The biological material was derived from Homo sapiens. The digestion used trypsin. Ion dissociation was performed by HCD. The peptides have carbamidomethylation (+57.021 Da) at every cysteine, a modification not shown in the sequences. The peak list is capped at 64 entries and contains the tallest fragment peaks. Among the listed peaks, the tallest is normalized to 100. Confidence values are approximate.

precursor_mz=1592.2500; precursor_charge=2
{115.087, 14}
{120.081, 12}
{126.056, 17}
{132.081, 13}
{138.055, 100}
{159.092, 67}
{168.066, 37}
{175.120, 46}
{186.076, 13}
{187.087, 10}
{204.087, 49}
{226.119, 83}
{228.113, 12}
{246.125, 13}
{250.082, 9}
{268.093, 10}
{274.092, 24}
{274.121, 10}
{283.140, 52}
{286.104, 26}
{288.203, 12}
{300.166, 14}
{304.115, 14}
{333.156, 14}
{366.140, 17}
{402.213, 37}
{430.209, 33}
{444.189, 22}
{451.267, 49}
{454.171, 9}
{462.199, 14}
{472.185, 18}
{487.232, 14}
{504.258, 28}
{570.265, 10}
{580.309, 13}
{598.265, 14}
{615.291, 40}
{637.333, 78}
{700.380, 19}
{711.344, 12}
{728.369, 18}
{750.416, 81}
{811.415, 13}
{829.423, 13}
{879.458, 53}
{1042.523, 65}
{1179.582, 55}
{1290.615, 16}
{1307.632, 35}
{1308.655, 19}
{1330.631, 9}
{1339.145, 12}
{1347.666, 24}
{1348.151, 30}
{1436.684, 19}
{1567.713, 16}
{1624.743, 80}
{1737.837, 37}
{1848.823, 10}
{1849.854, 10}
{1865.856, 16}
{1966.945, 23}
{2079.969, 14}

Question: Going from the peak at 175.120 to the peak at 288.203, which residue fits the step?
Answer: For a gap of 113.083, the match is leucine or isoleucine (L/I), with residue mass 113.084.

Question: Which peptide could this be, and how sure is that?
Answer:
1) ESSWPQGFGQLTQLGMEQHYELGEYIR, almost certain

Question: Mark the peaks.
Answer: 175.120: y1, 288.203: y2, 451.267: y3, 580.309: y4, 637.333: y5, 750.416: y6, 879.458: y7, 1042.523: y8, 1179.582: y9, 1307.632: y10, 1436.684: y11, 1567.713: y12, 1624.743: y13, 1737.837: y14, 1966.945: y16, 1347.666: y23^2+, 304.115: b3, 1290.615: y10-NH3, 1339.145: y23-NH3^2+, 286.104: b3-H2O, 472.185: b4-H2O, 226.119: int(PQ), 246.125: int(SW-CO), 274.121: int(SW), 283.140: int(PQG), 333.156: int(QGF), 430.209: int(PQGF), 487.232: int(PQGFG), 615.291: int(PQGFGQ), 120.081: immonium F, 159.092: immonium W

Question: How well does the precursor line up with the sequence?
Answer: Expected m/z 1592.2457; deviation +2.7 ppm.

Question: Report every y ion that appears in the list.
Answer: y1, y2, y3, y4, y5, y6, y7, y8, y9, y10, y11, y12, y13, y14, y16 and y23.

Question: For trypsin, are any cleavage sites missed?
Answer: Missed cleavages: none.